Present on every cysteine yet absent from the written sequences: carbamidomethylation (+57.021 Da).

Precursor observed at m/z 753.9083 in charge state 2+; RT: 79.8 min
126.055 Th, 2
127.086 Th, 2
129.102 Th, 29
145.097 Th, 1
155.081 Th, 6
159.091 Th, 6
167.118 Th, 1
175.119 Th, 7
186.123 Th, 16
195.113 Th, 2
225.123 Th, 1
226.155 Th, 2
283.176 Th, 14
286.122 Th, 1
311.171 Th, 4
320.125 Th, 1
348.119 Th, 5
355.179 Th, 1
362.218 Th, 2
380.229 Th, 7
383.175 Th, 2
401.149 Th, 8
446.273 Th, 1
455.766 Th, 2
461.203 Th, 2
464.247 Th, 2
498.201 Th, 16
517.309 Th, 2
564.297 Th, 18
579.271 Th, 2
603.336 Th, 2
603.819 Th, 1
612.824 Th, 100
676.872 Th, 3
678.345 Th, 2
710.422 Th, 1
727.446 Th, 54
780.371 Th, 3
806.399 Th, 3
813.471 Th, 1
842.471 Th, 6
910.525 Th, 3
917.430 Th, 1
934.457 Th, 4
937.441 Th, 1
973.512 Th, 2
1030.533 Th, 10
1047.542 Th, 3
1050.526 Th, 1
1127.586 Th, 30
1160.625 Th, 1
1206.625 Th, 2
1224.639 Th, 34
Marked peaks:
* 175.12 = y1+
* 446.27 = y4+
* 517.31 = y5+
* 727.45 = y7+
* 842.47 = y8+
* 973.51 = y9+
* 1030.53 = y10+
* 1127.59 = y11+
* 564.30 = y11++
* 1224.64 = y12+
* 612.82 = y12++
* 676.87 = y13++
* 155.08 = b2+
* 283.18 = b3+
* 380.23 = b4+
* 780.37 = b8+
* 710.42 = y7-NH3+
* 1206.63 = y12-H2O+
* 603.82 = y12-H2O++
* 362.22 = b4-H2O+
* 127.09 = a2+
* 167.12 = PP-CO internal
* 186.12 = GK internal
* 195.11 = PP internal
* 226.16 = KP internal
* 286.12 = PGM internal
* 383.18 = PPGM internal
* 401.15 = PGMD internal
* 498.20 = PPGMD internal
Best hit: PGKPPGMDPIASALR
Confidence: 99%
Monoisotopic mass: 1505.8024 Da | Share of listed intensity explained: 82% | Bonds covered: 10 of 14 | Cleavage: one end was not made by the enzyme

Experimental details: Species listed for the study: Homo sapiens and Mus musculus. Peptides were produced with trypsin as the protease. The instrument was Orbitrap Exploris 480.